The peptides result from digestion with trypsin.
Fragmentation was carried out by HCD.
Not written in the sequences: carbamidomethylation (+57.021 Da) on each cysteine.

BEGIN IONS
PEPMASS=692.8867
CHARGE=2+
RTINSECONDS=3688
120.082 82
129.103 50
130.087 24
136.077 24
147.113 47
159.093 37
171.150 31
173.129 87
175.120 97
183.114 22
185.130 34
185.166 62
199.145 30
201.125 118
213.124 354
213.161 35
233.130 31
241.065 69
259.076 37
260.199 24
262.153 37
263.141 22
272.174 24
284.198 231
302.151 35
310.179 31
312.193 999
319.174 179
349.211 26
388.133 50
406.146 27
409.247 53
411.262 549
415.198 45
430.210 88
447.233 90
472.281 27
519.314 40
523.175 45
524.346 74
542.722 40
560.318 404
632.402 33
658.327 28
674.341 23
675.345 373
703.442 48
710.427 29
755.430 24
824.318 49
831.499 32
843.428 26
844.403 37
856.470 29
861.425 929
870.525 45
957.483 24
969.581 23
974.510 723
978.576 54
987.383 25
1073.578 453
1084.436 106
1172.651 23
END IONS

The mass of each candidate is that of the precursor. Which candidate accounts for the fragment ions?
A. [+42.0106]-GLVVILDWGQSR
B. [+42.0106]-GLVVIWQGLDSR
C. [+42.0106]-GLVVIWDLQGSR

[+42.0106]-GLVVIWDLQGSR, labeled C. The b and y ions that match come to 11 for A, 12 for B and 15 for C.

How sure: high, 99%
Ion assignments:
* 159.093 = immonium W
* 171.150 = internal VV-CO
* 175.120 = y1
* 185.130 = a2
* 185.166 = internal LV-CO
* 199.145 = internal VV
* 213.124 = b2
* 213.161 = internal LV
* 262.153 = y2
* 284.198 = a3
* 302.151 = y3-NH3
* 312.193 = b3
* 319.174 = y3
* 411.262 = b4
* 415.198 = internal IWD
* 430.210 = y4-NH3
* 447.233 = y4
* 524.346 = b5
* 560.318 = y5
* 675.345 = y6
* 710.427 = b6
* 844.403 = y7-NH3
* 861.425 = y7
* 957.483 = y8-NH3
* 974.510 = y8
* 1073.578 = y9
* 1172.651 = y10